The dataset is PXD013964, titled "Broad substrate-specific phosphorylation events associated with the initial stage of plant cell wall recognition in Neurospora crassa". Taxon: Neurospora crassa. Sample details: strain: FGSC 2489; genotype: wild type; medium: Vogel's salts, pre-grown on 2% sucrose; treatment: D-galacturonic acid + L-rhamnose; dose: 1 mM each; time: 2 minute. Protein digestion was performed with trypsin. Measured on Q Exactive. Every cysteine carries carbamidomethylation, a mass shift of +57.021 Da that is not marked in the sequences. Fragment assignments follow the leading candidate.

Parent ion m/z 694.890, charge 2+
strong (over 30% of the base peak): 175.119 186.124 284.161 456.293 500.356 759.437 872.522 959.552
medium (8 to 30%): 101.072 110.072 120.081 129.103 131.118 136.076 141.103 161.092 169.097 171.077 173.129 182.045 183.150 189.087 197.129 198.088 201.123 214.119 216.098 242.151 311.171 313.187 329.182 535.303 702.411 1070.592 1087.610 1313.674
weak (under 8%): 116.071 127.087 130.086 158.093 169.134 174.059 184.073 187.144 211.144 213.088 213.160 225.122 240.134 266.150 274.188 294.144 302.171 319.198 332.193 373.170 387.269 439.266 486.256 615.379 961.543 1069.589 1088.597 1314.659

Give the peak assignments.
175.119: y1 +R
274.188: y2 +V
387.269: y3 +L
500.356: y4 +L
615.379: y5 +D
702.411: y6 +S
759.437: y7 +G
872.522: y8 +I
959.552: y9 +S
1087.610: y10 +Q
189.087: b2 +TS
302.171: b3 +L
158.093: y1-17
1070.592: y10-17
535.303: y10-18^2+
171.077: b2-18
284.161: b3-18
161.092: a2
173.129: internal-SL-28
198.088: internal-QS-18
201.123: internal-SL
213.160: internal-LV
216.098: internal-QS
242.151: internal-LQ
311.171: internal-SLQ-18
329.182: internal-SLQ
373.170: internal-IGSD
101.072: imm. Q

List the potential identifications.
TSLQSIGSDLLVR (99%)

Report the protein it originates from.
Putative cryptochrome DASH, mitochondrial (cry, Q7SI68), residues 93 to 105.